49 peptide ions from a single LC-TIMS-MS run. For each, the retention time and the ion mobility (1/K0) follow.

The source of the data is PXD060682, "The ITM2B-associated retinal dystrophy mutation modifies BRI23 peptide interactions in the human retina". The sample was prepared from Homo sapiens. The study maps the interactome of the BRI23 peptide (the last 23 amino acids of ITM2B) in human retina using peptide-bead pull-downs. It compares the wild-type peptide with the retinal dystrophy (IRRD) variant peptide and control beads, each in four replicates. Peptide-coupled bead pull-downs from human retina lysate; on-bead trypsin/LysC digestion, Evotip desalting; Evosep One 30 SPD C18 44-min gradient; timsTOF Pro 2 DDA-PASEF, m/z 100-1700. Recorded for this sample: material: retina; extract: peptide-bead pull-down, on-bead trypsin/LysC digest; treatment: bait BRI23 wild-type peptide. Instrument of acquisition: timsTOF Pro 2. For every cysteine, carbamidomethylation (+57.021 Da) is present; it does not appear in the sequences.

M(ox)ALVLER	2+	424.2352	23.5	0.754
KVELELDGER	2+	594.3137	16.6	0.921
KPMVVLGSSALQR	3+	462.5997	21.4	0.800
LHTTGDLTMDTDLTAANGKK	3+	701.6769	19.6	0.964
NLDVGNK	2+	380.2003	12.2	0.761
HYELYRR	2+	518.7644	8.8	0.849
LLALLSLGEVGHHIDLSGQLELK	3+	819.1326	41.9	1.071
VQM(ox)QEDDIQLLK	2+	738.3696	29.4	1.049
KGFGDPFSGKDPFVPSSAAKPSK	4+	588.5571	27.3	0.930
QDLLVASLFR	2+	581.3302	41.0	0.892
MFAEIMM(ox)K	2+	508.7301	24.6	0.837
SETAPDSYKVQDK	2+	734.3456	8.8	0.988
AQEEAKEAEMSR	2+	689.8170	6.4	0.978
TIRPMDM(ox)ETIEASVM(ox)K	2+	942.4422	35.1	1.146
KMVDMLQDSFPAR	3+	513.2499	28.8	0.825
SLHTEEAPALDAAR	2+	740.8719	14.7	0.987
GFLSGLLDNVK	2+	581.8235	40.2	0.930
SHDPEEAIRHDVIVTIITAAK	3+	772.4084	39.5	0.931
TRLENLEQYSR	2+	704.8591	16.9	1.005
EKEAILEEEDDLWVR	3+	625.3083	32.4	0.883
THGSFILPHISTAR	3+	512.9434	24.7	0.824
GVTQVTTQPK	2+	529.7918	8.3	0.840
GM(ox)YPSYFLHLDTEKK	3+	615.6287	28.8	0.869
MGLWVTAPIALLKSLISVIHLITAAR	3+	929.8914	42.7	1.193
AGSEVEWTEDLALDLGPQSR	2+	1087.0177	40.2	1.232
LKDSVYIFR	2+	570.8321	23.6	0.915
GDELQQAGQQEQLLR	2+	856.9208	22.4	1.073
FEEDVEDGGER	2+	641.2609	11.1	0.904
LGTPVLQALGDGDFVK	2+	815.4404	38.6	1.071
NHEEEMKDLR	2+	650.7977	7.8	0.959
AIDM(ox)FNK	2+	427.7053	11.3	0.755
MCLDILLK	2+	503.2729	35.8	0.852
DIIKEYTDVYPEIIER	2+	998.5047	36.0	1.191
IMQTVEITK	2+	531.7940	16.9	0.859
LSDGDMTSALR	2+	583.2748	20.7	0.897
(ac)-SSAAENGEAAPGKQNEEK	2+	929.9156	7.2	1.159
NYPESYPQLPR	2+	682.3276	23.3	0.974
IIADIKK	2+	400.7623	9.2	0.754
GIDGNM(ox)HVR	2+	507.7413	9.7	0.850
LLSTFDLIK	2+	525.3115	36.0	0.860
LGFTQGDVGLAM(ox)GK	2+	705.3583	31.4	1.001
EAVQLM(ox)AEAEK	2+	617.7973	20.3	0.941
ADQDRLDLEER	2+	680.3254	13.7	0.978
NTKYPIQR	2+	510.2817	8.3	0.834
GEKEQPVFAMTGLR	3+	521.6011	28.0	0.825
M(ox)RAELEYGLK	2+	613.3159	15.6	0.938
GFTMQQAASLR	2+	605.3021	23.9	0.917
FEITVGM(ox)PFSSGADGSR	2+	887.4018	32.7	1.090
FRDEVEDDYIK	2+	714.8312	17.8	0.989